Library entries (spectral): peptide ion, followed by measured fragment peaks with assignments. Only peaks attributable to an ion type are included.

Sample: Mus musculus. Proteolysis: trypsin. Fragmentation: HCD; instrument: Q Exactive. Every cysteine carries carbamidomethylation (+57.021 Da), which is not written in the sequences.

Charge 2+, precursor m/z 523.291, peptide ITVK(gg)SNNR
(86.097, 1000) "immonium L/I"
(87.056, 38) "immonium N"
(173.129, 188) "int(TV-CO)"
(175.119, 150) "y1"
(187.144, 355) "a2"
(197.128, 287) "b2-H2O"
(201.123, 98) "int(TV)"
(215.139, 329) "b2"
(296.197, 125) "b3-H2O"
(366.690, 197) "y5++"
(403.204, 101) "y3"
(416.226, 320) "y6++"
(466.749, 189) "y7++"
(490.237, 652) "y4"
(715.350, 63) "y5-NH3"
(732.375, 713) "y5"
(831.443, 600) "y6"
(932.493, 362) "y7"
How sure: 0.99

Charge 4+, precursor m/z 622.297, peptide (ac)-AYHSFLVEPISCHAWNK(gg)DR
(175.119, 124) "y1"
(183.149, 173) "int(PI-CO)"
(211.143, 72) "int(PI)"
(290.145, 32) "y2"
(298.175, 27) "int(PIS)"
(385.128, 25) "int(SCH)"
(414.177, 168) "b3"
(456.166, 30) "int(SCHA)"
(483.196, 115) "b4-H2O"
(499.906, 134) "y11+++"
(501.209, 216) "b4"
(520.754, 150) "y7++"
(532.283, 50) "y3"
(595.265, 54) "int(PISCH)"
(600.767, 61) "y8++"
(630.266, 360) "b5-H2O"
(644.286, 471) "y9++"
(646.325, 177) "y4"
(648.276, 383) "b5"
(666.301, 81) "int(PISCHA)"
(700.827, 224) "y10++"
(733.362, 100) "a6"
(740.839, 66) "y11-NH3++"
(743.350, 27) "b6-H2O"
(749.353, 1000) "y11++"
(761.361, 764) "b6"
(804.871, 266) "y12-H2O++"
(813.874, 60) "y12++"
(832.406, 314) "y5"
(860.426, 281) "b7"
(903.443, 237) "y6"
(989.473, 84) "b8"
(1040.496, 140) "y7"
(1200.538, 28) "y8"
(1287.568, 109) "y9"
How sure: 0.99